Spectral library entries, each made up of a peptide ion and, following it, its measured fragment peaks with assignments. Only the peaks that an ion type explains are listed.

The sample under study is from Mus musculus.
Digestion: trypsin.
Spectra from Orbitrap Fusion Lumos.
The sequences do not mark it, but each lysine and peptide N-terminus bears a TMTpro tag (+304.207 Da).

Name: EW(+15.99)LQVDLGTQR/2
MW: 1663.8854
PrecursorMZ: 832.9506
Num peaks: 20
175.119 40 y1
286.151 6 y2-NH3
305.214 35 cleaved tag
406.262 27 a1
434.257 65 b1
461.248 9 y4
574.330 100 y5
636.330 18 b2
672.331 5 y6-NH3
689.354 10 y6
721.421 6 a3
749.414 9 b3
788.427 7 y7
877.475 15 b4
916.485 9 y8
976.539 9 b5
1074.552 5 b6-NH3
1091.569 23 b6
1213.632 53 y10-H2O
1231.640 26 y10
Match confidence: 0.90

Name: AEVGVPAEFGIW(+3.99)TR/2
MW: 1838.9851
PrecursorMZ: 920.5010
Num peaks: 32
169.097 6 int. PA
175.119 27 y1
259.140 7 y2-NH3
276.166 10 y2
298.140 19 int. PAE
305.214 22 cleaved tag
348.256 12 a1
376.252 48 b1
445.208 5 int. PAEF
449.215 51 y3-NH3
466.241 9 y3
477.299 10 a2
502.230 12 int. PAEFG
505.294 59 b2
576.368 10 a3
604.362 25 b3
615.313 14 int. PAEFGI
636.347 10 y5
661.384 67 b4
732.458 20 a5
760.453 85 b5
783.416 52 y6
911.487 5 precursor-H2O^2
928.536 6 b7
1057.584 9 b8
1063.522 12 y9-NH3
1080.547 100 y9
1179.612 8 y10
1236.637 44 y11
1261.666 4 b10
1335.706 43 y12
1464.748 24 y13
Match confidence: 0.90

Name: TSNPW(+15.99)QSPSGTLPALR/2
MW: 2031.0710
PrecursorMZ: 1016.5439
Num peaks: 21
158.092 12 y1-NH3
175.119 41 y1
305.214 19 cleaved tag
406.261 37 b1
439.266 30 y4-NH3
456.294 30 y4
493.295 19 b2
579.342 34 a3
589.328 19 b3-H2O
607.337 100 b3
704.386 19 b4
911.532 53 y9
998.564 60 y10
1109.595 16 y11-NH3
1121.559 14 b7
1126.618 19 y11
1310.681 34 y12-H2O
1328.705 16 y12
1425.751 88 y13
1539.784 13 y14
1626.828 27 y15
Match confidence: 0.85